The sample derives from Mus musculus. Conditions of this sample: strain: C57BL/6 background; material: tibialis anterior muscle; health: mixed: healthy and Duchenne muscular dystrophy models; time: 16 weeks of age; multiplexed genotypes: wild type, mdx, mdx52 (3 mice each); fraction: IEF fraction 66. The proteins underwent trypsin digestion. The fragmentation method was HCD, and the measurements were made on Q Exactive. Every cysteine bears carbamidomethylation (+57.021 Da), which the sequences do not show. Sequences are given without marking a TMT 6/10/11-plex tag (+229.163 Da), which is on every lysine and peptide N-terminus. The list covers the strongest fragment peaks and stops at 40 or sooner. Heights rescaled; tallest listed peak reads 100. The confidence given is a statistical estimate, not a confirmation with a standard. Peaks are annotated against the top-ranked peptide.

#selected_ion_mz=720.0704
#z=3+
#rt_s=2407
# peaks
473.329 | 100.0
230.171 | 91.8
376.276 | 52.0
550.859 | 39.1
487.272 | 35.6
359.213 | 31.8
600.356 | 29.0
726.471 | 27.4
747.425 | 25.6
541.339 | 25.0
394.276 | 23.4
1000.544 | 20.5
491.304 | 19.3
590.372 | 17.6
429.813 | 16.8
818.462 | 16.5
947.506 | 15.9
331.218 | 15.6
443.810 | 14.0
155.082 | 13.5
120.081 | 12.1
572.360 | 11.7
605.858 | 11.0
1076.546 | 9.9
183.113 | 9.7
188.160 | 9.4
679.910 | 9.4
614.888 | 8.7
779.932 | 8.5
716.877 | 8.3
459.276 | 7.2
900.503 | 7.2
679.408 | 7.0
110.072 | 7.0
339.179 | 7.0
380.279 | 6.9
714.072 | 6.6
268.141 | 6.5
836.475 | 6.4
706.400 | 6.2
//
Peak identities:
m/z 120.08: F immonium
m/z 155.08: internal PG
m/z 230.17: tag ion
m/z 331.22: a1
m/z 359.21: b1
m/z 376.28: y1
m/z 459.28: a2
m/z 473.33: y2
m/z 487.27: b2
m/z 541.34: y9++
m/z 572.36: a3
m/z 600.36: b3
m/z 605.86: y10++
m/z 714.07: parent-NH3+++
m/z 726.47: y5
m/z 747.43: b4
m/z 818.46: b5
m/z 947.51: b6
m/z 1076.55: b7
Call: EQLFAEEAGARPGVPK at M+1
Est. probability: 35%
Alternatives: anything else (65%)
Precursor neutral mass: 2157.189 Da (M+1 peak)